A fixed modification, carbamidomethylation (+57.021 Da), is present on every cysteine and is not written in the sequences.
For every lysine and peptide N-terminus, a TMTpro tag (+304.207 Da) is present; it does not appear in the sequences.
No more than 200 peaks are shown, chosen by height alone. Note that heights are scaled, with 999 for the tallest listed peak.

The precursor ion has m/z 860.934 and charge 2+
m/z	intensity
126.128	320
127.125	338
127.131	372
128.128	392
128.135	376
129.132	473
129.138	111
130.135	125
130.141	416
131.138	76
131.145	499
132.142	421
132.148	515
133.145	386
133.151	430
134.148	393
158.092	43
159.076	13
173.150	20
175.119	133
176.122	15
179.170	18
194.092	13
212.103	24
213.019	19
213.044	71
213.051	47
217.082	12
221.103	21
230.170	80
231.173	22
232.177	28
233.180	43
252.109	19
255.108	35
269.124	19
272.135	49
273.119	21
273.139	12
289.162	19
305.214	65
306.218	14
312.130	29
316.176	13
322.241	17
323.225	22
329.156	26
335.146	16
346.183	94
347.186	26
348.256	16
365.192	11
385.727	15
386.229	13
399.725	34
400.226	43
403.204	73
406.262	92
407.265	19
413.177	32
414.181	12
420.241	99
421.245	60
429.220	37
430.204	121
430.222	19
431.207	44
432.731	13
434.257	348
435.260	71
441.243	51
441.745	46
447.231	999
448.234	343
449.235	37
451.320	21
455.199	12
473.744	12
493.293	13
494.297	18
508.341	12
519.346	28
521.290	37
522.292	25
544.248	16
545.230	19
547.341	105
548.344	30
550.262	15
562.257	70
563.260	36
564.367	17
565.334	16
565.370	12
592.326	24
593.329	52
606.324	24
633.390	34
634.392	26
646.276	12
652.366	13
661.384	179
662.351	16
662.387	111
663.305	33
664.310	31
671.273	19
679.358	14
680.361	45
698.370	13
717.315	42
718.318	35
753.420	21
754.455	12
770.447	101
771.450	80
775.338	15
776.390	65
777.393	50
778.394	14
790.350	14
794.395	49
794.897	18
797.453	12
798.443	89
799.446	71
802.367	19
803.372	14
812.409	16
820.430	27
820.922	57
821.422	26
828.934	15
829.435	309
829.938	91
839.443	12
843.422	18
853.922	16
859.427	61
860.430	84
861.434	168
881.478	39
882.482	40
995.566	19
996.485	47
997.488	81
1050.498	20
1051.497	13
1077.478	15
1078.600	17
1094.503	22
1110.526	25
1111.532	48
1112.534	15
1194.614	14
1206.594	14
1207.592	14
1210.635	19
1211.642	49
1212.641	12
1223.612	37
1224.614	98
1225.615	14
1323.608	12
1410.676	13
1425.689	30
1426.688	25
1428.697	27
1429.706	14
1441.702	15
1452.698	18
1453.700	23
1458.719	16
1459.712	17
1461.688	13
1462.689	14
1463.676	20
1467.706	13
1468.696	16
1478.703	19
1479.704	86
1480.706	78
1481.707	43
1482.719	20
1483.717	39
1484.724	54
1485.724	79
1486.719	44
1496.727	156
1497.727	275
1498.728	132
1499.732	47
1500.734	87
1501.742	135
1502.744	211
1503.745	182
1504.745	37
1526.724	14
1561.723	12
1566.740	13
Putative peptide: ELNHM[+15.9949]LTDTGNR [0.99]
Modified residues: oxidation on M5
Molecular formula: C64[13C]7H118N20[15N]2O25S
Share of listed intensity explained: 66%
Cleavages seen: 11 of 11
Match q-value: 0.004
Taxon: Rattus norvegicus
Observed mass: 1719.853 Da
Order not fixed by the main ion series: none
Fragment ions: 175.119 = y1, 289.162 = y2, 346.183 = y3, 447.231 = y4, 562.257 = y5, 663.305 = y6, 776.390 = y7, 434.257 = b1, 547.341 = b2, 661.384 = b3, 798.443 = b4, 158.092 = y1-NH3, 272.135 = y2-NH3, 329.156 = y3-NH3, 429.220 = y4-H2O, 430.204 = y4-NH3, 544.248 = y5-H2O, 545.230 = y5-NH3, 646.276 = y6-NH3, 859.427 = y8-CH4SO, 996.485 = y9-CH4SO, 1110.526 = y10-CH4SO, 1223.612 = y11-CH4SO, 881.478 = b5-CH4SO, 1210.635 = b8-CH4SO, 406.262 = a1, 519.346 = a2, 633.390 = a3, 770.447 = a4, 828.934 = precursor-CH4SO²⁺, 159.076 = int TG, 217.082 = int TD, 252.109 = int NH, 255.108 = int TGN-H2O, 273.119 = int TGN, 365.192 = int LNH, 305.214 = intact tag, 126.128 = tag reporter, 127.125 = tag reporter, 127.131 = tag reporter, 128.128 = tag reporter, 128.135 = tag reporter, 129.132 = tag reporter, 129.138 = tag reporter, 130.135 = tag reporter, 130.141 = tag reporter, 131.138 = tag reporter, 131.145 = tag reporter, 132.142 = tag reporter, 132.148 = tag reporter, 133.145 = tag reporter, 133.151 = tag reporter, 134.148 = tag reporter, 176.122 = y1 iso1, 273.139 = y2-NH3 iso1, 306.218 = intact tag iso1, 347.186 = y3 iso1, 407.265 = a1 iso1, 430.222 = y4-H2O iso1, 431.207 = y4-NH3 iso1, 435.260 = b1 iso1, 448.234 = y4 iso1, 449.235 = y4 iso2, 548.344 = b2 iso1, 563.260 = y5 iso1, 634.392 = a3 iso1, 662.387 = b3 iso1, 771.450 = a4 iso1, 777.393 = y7 iso1, 778.394 = y7 iso2, 799.446 = b4 iso1, 882.482 = b5-CH4SO iso1

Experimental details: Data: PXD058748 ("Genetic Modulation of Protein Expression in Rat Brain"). The sample is from Rattus norvegicus. Conditions of this sample: material: whole brain. Digestion enzyme: trypsin. Acquired on Orbitrap Fusion with HCD.